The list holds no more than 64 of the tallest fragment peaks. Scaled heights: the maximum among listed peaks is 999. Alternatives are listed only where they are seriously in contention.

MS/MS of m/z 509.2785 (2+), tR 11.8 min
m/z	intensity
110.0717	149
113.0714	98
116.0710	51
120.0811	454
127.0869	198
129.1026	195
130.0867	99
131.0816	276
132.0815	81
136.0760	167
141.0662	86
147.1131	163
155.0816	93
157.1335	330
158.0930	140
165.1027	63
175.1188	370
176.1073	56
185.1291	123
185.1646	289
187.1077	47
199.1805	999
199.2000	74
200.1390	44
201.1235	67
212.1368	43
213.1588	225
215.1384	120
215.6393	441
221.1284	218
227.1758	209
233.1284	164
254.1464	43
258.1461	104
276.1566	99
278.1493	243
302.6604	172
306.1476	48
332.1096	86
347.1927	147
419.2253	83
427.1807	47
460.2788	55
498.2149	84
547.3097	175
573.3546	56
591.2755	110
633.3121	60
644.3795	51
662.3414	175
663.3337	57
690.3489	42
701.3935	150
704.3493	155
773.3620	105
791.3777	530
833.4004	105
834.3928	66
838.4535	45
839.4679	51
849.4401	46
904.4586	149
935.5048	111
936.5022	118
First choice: LLEDSLAEK
Match probability: 0.99
Mods: none
Molecular formula: C44H76N10O17
Mass error: +3.4 ppm
Measured neutral mass: 1016.542 Da
Order not shown by the fragments: none
Peak assignments:
  147.1131 y1
  276.1566 y2
  347.1927 y3
  460.2788 y4
  547.3097 y5
  662.3414 y6
  791.3777 y7
  904.4586 y8
  227.1758 b2
  129.1026 y1-H2O
  130.0867 y1-NH3
  258.1461 y2-H2O
  773.3620 y7-H2O
  199.1805 a2
  332.1096 int. EDS

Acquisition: Species of origin: Brachypodium distachyon. Co-IP eluates run briefly on 12.5% SDS-PAGE, excised as single band, reduced, alkylated, in-gel trypsin digested; nanoLC on C18 PepMap 25 cm, 30 min gradient; Q Exactive HF-X top-15 DDA with HCD. Experimental condition: material: leaf; health: healthy; extract: co-immunoprecipitation eluate, in-gel trypsin digest. The peptides result from digestion with trypsin. The fragmentation method was HCD.